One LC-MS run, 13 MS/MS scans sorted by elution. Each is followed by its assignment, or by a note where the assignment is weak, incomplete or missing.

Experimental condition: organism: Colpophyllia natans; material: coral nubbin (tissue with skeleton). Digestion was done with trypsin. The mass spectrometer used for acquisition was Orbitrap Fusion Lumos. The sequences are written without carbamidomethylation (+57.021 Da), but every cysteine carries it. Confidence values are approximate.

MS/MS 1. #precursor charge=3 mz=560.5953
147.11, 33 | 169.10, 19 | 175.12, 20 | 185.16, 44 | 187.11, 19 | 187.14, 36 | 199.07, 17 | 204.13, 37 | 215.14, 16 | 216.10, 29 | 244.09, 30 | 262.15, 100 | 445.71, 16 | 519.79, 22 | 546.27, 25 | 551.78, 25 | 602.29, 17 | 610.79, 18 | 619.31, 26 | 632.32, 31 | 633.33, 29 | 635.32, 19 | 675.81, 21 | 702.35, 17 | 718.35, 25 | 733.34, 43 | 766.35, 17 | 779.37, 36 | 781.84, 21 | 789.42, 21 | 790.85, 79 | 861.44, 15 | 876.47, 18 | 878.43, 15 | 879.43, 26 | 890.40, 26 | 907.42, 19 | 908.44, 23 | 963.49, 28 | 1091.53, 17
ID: NETLCAENKEIDSR via the M+1 peak (75%)
Precursor neutral mass: 1678.764 Da (M+1 peak)
Ion assignments:
175.12 → y1
262.15 → y2
619.31 → y5
861.44 → y7
244.09 → b2
216.10 → a2

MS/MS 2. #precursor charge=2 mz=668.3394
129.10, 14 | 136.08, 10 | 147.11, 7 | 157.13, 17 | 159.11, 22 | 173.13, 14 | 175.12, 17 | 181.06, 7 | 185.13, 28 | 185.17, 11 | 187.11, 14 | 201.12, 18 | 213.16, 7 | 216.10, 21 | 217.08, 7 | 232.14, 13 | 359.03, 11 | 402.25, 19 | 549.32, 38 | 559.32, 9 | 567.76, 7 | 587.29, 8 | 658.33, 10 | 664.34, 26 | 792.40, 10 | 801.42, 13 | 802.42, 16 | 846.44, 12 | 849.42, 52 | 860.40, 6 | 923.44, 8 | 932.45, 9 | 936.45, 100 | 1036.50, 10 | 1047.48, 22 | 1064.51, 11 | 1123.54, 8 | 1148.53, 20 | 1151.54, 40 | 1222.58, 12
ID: LASQSGQN[Deamidated]FGLGR (99%)
Calculated monoisotopic mass: 1334.6579 Da
Share of listed intensity explained: 62%
Backbone bonds with an ion: 11 of 12
Precursor neutral mass: 1334.664 Da
Ion assignments:
175.12 → y1
232.14 → y2
402.25 → y4
549.32 → y5
664.34 → y6
792.40 → y7
849.42 → y8
936.45 → y9
1064.51 → y10
1151.54 → y11
1222.58 → y12
185.13 → b2
1047.48 → y10-17
567.76 → y11-17^2+
157.13 → a2
216.10 → internal-SQ

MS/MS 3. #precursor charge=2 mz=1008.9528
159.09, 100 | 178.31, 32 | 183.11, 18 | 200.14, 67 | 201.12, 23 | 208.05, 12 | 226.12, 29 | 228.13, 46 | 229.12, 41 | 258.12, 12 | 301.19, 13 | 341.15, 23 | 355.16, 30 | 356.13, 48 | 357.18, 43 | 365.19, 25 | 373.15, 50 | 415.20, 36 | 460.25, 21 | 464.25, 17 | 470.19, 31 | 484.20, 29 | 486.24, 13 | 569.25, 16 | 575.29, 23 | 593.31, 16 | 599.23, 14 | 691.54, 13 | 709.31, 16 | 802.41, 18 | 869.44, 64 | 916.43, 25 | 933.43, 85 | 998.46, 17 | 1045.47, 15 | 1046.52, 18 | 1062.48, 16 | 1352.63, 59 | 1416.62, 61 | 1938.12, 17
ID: none found
Precursor neutral mass: 2015.891 Da

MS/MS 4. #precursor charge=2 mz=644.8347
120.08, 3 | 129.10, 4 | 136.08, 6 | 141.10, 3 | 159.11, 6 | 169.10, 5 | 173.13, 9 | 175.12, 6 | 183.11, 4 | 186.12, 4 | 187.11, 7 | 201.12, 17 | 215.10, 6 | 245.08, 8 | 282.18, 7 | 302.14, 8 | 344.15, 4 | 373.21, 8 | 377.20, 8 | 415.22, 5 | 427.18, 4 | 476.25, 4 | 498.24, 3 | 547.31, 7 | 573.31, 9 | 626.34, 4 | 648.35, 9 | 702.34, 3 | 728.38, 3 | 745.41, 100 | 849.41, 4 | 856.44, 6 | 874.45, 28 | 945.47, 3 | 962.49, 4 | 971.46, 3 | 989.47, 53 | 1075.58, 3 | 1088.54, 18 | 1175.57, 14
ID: no confident match
Precursor neutral mass: 1287.655 Da

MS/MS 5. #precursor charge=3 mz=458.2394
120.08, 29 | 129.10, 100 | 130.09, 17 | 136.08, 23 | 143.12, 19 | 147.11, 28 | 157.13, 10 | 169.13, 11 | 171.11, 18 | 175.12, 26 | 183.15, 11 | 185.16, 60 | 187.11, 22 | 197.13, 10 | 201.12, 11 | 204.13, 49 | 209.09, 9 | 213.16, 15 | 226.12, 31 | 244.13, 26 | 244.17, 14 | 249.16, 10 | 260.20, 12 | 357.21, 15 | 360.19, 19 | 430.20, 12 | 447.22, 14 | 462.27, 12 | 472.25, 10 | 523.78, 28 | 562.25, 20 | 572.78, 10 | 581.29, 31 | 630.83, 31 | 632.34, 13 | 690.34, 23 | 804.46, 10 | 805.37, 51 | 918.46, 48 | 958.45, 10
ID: LSSKGSTQENPPK (50%); or KEGCSEILNPPK via the M+1 peak (15%)
More than one sequence is compatible with the scan.
Precursor neutral mass: 1371.696 Da
Ion assignments for the leading candidate:
147.11 → y1
244.17 → y2
171.11 → y3^2+
201.12 → b2
918.46 → b9
129.10 → y1-18
130.09 → y1-17

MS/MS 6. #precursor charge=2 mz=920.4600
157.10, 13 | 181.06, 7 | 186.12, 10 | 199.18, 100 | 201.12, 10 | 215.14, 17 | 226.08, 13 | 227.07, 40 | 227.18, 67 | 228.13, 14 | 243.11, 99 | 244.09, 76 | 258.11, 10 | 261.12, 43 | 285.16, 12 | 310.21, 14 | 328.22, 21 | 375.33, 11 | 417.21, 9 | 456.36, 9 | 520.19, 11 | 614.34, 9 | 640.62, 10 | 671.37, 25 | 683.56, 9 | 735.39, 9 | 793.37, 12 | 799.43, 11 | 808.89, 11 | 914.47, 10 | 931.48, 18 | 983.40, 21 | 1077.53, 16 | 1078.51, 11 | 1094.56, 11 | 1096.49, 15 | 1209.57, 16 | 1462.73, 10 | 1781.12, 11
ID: LLTSSEDYGKDLTGVQN (90%)
Calculated monoisotopic mass: 1838.8898 Da
Share of listed intensity explained: 64%
Backbone bonds with an ion: 6 of 16
Precursor neutral mass: 1838.905 Da
Ion assignments:
261.12 → y2
417.21 → y4
931.48 → y9
227.18 → b2
328.22 → b3
1209.57 → b11
243.11 → y2-18
244.09 → y2-17
914.47 → y9-17
310.21 → b3-18
199.18 → a2
157.10 → internal-GV
186.12 → internal-GK
215.14 → internal-LT
228.13 → internal-VQ
285.16 → internal-GVQ

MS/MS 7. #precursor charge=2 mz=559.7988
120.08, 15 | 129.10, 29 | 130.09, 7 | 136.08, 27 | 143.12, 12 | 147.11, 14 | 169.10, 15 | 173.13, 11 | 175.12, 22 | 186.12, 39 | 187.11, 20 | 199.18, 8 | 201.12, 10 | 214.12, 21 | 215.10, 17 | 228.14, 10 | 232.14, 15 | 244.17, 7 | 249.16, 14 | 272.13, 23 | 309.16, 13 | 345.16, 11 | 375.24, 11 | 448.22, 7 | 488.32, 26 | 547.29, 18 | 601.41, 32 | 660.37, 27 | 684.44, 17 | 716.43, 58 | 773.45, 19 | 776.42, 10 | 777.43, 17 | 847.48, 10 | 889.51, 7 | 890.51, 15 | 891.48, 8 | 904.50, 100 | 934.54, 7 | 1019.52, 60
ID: not identified
Precursor neutral mass: 1117.583 Da

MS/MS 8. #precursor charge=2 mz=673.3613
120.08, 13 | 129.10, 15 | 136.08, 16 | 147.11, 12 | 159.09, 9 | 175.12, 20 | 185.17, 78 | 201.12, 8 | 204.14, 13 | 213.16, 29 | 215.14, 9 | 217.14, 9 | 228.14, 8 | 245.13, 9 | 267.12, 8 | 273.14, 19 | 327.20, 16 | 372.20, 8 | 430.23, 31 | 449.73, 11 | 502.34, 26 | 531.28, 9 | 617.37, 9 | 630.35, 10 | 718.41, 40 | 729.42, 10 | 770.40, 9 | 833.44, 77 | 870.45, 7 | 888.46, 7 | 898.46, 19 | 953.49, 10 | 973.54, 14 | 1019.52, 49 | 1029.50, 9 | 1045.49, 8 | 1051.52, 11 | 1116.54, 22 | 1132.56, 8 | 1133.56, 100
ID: unassigned
Precursor neutral mass: 1344.708 Da

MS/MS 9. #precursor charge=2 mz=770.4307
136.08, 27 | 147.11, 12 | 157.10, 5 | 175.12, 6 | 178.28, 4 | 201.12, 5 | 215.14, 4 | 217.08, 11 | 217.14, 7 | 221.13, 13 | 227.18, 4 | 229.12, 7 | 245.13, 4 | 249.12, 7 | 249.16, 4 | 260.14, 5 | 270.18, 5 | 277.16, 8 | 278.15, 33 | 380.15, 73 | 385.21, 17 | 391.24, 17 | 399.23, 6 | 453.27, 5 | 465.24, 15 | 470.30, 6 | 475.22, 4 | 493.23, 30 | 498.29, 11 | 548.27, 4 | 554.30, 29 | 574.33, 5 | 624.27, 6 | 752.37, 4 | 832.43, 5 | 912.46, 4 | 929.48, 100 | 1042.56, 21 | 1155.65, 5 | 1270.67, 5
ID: GVIN[Deamidated]ILPGSGSVVGNR (90%)
Calculated monoisotopic mass: 1538.8417 Da
Share of listed intensity explained: 35%
Backbone bonds with an ion: 7 of 15
Precursor neutral mass: 1538.847 Da
Ion assignments:
175.12 → y1
832.43 → y9
929.48 → y10
1042.56 → y11
1155.65 → y12
1270.67 → y13
157.10 → b2
270.18 → b3
385.21 → b4
498.29 → b5
912.46 → y10-17
470.30 → a5

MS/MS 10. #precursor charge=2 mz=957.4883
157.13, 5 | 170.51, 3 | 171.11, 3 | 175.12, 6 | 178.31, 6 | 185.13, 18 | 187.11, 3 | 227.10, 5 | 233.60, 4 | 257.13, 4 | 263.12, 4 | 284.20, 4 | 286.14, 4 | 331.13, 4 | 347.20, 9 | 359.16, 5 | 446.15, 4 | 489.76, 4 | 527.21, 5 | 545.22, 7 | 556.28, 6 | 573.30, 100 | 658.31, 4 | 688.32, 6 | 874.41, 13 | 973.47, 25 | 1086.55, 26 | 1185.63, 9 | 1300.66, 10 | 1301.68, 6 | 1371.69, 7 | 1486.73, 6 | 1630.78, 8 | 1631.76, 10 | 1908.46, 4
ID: unknown
Precursor neutral mass: 1912.962 Da

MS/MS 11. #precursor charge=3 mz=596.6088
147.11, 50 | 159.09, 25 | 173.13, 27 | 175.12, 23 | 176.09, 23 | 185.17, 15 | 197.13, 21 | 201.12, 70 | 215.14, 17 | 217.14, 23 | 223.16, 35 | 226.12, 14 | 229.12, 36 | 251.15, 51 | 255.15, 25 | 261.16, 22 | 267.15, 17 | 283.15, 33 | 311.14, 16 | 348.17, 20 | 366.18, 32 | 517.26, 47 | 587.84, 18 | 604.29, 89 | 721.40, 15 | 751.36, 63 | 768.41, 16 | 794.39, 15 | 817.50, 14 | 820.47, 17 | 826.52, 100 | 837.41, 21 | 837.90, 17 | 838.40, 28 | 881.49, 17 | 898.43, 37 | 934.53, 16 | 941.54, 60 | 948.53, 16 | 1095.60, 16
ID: VEWSDSSVFFSGGMPR (90%)
Calculated monoisotopic mass: 1786.7985 Da
Share of listed intensity explained: 34%
Backbone bonds with an ion: 6 of 15
Precursor neutral mass: 1786.805 Da
Ion assignments:
175.12 → y1
517.26 → y5
604.29 → y6
751.36 → y7
898.43 → y8
229.12 → b2
255.15 → y2-17
201.12 → a2
159.09 → immonium W

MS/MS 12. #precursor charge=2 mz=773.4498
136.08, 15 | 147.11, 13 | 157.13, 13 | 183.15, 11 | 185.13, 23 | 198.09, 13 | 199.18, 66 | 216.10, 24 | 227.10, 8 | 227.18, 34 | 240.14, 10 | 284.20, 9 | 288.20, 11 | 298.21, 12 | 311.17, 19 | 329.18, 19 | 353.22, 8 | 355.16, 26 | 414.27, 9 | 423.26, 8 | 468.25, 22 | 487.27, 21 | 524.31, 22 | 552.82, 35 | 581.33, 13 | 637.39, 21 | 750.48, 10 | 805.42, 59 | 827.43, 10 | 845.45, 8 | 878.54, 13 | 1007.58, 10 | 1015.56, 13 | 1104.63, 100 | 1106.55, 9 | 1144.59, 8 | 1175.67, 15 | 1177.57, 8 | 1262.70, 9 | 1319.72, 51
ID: LLGSAPE[Methyl]NIITYLK (55%)
Precursor neutral mass: 1544.885 Da
Ion assignments:
147.11 → y1
423.26 → y3
524.31 → y4
637.39 → y5
750.48 → y6
1007.58 → y8
1104.63 → y9
552.82 → y9^2+
1175.67 → y10
1262.70 → y11
1319.72 → y12
227.18 → b2
284.20 → b3
353.22 → b4-18
199.18 → a2
198.09 → internal-GSA-18
216.10 → internal-GSA
329.18 → internal-LGSA
355.16 → internal-PE[Methyl]N
468.25 → internal-PE[Methyl]NI
581.33 → internal-PE[Methyl]NII
136.08 → immonium Y

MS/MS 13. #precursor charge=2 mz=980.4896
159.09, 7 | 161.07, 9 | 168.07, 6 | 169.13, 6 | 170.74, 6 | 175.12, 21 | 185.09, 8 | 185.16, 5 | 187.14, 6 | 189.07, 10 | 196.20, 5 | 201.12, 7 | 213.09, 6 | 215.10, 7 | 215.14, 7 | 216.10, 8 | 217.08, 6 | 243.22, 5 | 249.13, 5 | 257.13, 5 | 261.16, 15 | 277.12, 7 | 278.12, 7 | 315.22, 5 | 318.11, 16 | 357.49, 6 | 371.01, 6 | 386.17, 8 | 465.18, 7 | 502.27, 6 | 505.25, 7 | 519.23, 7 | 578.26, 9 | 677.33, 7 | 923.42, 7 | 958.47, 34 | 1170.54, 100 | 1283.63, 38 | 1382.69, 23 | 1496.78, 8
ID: unassigned
Precursor neutral mass: 1958.965 Da